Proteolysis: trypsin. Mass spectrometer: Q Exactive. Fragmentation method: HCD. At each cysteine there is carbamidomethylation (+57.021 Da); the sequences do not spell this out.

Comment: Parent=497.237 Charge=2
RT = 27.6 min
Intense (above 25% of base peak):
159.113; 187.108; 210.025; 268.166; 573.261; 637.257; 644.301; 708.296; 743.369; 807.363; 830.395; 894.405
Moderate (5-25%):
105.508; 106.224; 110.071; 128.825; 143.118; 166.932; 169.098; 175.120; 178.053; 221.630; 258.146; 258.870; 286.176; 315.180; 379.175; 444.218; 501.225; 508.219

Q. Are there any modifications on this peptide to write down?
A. Yes, it bears oxidation on M8.

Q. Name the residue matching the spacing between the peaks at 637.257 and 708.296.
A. The difference is 71.039, which corresponds to alanine (A), residue mass 71.037.

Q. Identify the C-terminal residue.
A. Arginine (R)

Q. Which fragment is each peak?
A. 159.113 a2+, 169.098 b2-H2O+, 175.120 y1+, 187.108 b2+, 258.146 internal-SVA, 268.166 b3-H2O+, 286.176 b3+, 315.180 y3-CH4SO+, 379.175 y3+, 444.218 y4-CH4SO+, 508.219 y4+, 573.261 y5-CH4SO+, 637.257 y5+, 644.301 y6-CH4SO+, 708.296 y6+, 743.369 y7-CH4SO+, 807.363 y7+, 830.395 y8-CH4SO+, 894.405 y8+

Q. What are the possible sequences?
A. VSVAEEGM[+15.9949]R (99%)